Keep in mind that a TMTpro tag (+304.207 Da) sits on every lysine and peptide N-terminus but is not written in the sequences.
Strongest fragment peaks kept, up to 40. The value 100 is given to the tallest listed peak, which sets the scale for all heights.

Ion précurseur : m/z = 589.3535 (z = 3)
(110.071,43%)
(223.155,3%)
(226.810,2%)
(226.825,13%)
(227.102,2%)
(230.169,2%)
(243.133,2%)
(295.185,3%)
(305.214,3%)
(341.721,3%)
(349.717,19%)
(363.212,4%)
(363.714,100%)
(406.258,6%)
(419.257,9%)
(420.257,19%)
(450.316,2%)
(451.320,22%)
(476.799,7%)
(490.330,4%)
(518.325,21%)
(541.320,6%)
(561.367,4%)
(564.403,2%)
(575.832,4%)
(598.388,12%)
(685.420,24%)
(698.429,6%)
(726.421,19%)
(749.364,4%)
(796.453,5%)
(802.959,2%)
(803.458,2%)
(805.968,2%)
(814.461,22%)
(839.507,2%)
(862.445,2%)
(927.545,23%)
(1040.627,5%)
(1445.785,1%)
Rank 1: NVAHILESFK (0.99)
Modified residues: only the fixed ones; Precursor mass error: +0.2 ppm; Share of listed intensity explained: 83%; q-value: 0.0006; Protein: Methyl-accepting chemotaxis protein (mcp, Q6MNZ1); Residues: 70-79; Organism: Bdellovibrio bacteriovorus; Measured neutral mass: 1765.039 Da
Peak assignments:
110.071: immonium H
243.133: int LE
305.214: intact tag
363.714: b4^2
419.257: b1
420.257: b5^2
451.320: y1
476.799: b6^2
490.330: a2
518.325: b2
541.320: b7^2
561.367: a3
575.832: b8-H2O^2
598.388: y2
685.420: y3
698.429: a4
726.421: b4
796.453: y4-H2O
814.461: y4
839.507: b5
927.545: y5
1040.627: y6

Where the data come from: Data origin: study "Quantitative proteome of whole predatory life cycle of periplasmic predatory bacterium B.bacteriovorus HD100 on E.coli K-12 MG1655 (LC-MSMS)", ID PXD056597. The sample originates from Bdellovibrio bacteriovorus HD100. Recorded for this sample: strain: HD100 and K-12 MG1655; material: cell pellet; genotype: wild type; medium: Ca/HEPES buffer. Digestion was done with trypsin. The mass spectrometer used for acquisition was Orbitrap Fusion Lumos.